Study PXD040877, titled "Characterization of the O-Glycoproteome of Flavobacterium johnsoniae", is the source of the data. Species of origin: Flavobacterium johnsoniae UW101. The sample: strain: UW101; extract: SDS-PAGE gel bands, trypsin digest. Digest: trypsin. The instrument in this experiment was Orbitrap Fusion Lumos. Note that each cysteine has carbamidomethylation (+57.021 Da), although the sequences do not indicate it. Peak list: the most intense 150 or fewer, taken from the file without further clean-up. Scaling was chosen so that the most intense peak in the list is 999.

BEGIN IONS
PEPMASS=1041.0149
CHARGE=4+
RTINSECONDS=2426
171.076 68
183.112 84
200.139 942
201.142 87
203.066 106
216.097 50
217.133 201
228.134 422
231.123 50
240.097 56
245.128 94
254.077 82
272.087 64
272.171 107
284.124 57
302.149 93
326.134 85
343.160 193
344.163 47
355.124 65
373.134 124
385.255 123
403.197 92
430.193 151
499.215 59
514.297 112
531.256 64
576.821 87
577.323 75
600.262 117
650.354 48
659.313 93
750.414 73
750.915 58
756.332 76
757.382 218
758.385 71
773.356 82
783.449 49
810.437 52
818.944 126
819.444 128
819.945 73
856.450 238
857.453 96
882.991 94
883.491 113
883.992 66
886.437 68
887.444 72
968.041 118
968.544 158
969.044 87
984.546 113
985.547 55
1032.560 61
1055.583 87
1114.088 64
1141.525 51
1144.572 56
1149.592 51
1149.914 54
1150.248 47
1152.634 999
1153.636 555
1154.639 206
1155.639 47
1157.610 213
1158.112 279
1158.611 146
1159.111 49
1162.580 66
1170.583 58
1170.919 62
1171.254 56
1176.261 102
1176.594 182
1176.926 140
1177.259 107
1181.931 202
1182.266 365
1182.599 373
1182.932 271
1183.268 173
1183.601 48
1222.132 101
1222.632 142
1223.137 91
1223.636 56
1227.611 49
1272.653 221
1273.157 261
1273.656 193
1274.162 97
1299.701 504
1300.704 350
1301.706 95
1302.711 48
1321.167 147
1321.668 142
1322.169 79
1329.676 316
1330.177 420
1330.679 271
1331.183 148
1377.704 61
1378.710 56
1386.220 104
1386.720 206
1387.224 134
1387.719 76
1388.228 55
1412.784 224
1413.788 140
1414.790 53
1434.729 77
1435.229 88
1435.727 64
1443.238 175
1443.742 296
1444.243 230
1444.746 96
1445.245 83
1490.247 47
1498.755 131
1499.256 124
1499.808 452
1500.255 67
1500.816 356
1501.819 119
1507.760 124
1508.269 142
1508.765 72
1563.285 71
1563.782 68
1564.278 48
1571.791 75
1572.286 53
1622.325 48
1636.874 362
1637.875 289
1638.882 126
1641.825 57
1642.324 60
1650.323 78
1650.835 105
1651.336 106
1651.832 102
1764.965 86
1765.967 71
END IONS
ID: NIDSSTPFGTQQNLNTESYEGIKHSIFPAKVNEELPR, very strong, 99%
Precursor error: -3.5 ppm | Intensity explained: 85% | Source protein: Ferredoxin-dependent glutamate synthase (Fjoh_2409, A5FH79) | Position in protein: 100-136 | Measured neutral mass: 4160.030 Da | Order not fixed by the main ion series: N1-I2, S5-T6, P7-F8, G9-Q12, G21-I22, N32-E33, P36-R37
Annotated peaks:
200.139 a_2
201.142 a_2 iso1
203.066 DS internal
216.097 NT internal
217.133 PF-CO internal
228.134 b_2
245.128 PF internal
272.171 y_2
302.149 PFG internal
326.134 b_3-NH3
343.160 b_3
344.163 b_3 iso1
355.124 NEE-H2O internal
373.134 NEE internal
385.255 y_3
403.197 TPFG internal
430.193 b_4
499.215 b_5-H2O
514.297 y_4
531.256 PFGTQ internal
576.821 y_10++
577.323 y_10++ iso1
600.262 b_6-H2O
650.354 y_11++
659.313 PFGTQQ internal
750.414 y_13++
750.915 y_13++ iso1
757.382 y_6
758.385 y_6 iso1
818.944 y_14++
819.444 y_14++ iso1
819.945 y_14++ iso2
856.450 y_7
857.453 y_7 iso1
882.991 y_15++
883.491 y_15++ iso1
883.992 y_15++ iso2
968.041 y_17++
968.544 y_17++ iso1
969.044 y_17++ iso2
984.546 y_8
985.547 y_8 iso1
1032.560 y_18++
1055.583 y_9
1114.088 y_19++
1152.634 y_10
1153.636 y_10 iso1
1154.639 y_10 iso2
1155.639 y_10 iso3
1157.610 y_20++
1158.112 y_20++ iso1
1158.611 y_20++ iso2
1159.111 y_20++ iso3
1181.931 y_31+++
1182.266 y_31+++ iso1
1182.599 y_31+++ iso2
1182.932 y_31+++ iso3
1222.132 y_21++
1222.632 y_21++ iso1
1223.137 y_21++ iso2
1223.636 y_21++ iso3
1272.653 y_22++
1273.157 y_22++ iso1
1273.656 y_22++ iso2
1274.162 y_22++ iso3
1299.701 y_11
1300.704 y_11 iso1
1301.706 y_11 iso2
1302.711 y_11 iso3
1321.167 y_23-NH3++
1321.668 y_23-NH3++ iso1
1322.169 y_23-NH3++ iso2
1329.676 y_23++
1330.177 y_23++ iso1
1330.679 y_23++ iso2
1331.183 y_23++ iso3
1377.704 y_24-NH3++
1386.220 y_24++
1386.720 y_24++ iso1
1387.224 y_24++ iso2
1387.719 y_24++ iso3
1412.784 y_12
1413.788 y_12 iso1
1414.790 y_12 iso2
1434.729 y_25-NH3++
1435.229 y_25-NH3++ iso1
1435.727 y_25-NH3++ iso2
1443.238 y_25++
1443.742 y_25++ iso1
1444.243 y_25++ iso2
1444.746 y_25++ iso3
1498.755 y_26-NH3++
1499.256 y_26-NH3++ iso1
1499.808 y_13
1500.816 y_13 iso1
1501.819 y_13 iso2
1636.874 y_14
1637.875 y_14 iso1
1638.882 y_14 iso2
1641.825 y_29-NH3++
1642.324 y_29-NH3++ iso1
1650.323 y_29++
1650.835 y_29++ iso1
1651.336 y_29++ iso2
1651.832 y_29++ iso3
1764.965 y_15
1765.967 y_15 iso1